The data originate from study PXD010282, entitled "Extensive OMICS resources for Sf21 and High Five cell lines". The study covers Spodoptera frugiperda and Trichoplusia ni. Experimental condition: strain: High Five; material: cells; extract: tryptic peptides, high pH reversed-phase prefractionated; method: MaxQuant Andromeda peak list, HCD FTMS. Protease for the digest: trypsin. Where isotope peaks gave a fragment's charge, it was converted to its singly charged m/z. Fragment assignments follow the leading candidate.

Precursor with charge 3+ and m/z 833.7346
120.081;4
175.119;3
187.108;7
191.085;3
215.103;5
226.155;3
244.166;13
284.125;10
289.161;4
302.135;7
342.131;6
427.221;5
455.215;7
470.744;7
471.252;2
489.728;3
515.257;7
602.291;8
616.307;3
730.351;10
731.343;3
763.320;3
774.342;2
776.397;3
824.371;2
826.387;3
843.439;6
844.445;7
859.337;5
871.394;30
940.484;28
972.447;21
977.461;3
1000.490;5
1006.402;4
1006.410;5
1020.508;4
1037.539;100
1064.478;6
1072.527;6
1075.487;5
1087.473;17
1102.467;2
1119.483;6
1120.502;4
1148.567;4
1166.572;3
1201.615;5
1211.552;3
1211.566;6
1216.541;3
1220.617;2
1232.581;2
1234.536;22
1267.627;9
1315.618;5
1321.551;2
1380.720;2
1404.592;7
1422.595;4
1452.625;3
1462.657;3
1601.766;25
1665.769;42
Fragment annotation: 175.119 [y1], 289.161 [y2], 515.257 [y4], 616.307 [y5], 730.351 [y6], 843.439 [y7], 940.484 [y8], 470.744 [y8^2], 1037.539 [y9], 1166.572 [y10], 1267.627 [y11], 1380.720 [y12], 859.337 [b7], 1006.402 [b8], 1119.483 [b9], 1232.581 [b10], 1462.657 [b12], 1020.508 [y9-NH3], 1148.567 [y10-H2O], 1315.618 [b11-H2O], 342.131 [internal PED], 763.320 [internal PEDHHF], 120.081 [imm F]
Top hit: (+43.01)-AEPEDHHFLLTEPPLNTPENR
P(correct): 85%
Calculated mass: 2498.1826 Da
Error: -0.3 ppm
Intensity explained: 41%
Bond coverage: 13 of 20
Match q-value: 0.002
Observed mass: 2498.182 Da
Residues whose order the peaks leave open: A1-H7, P18-E19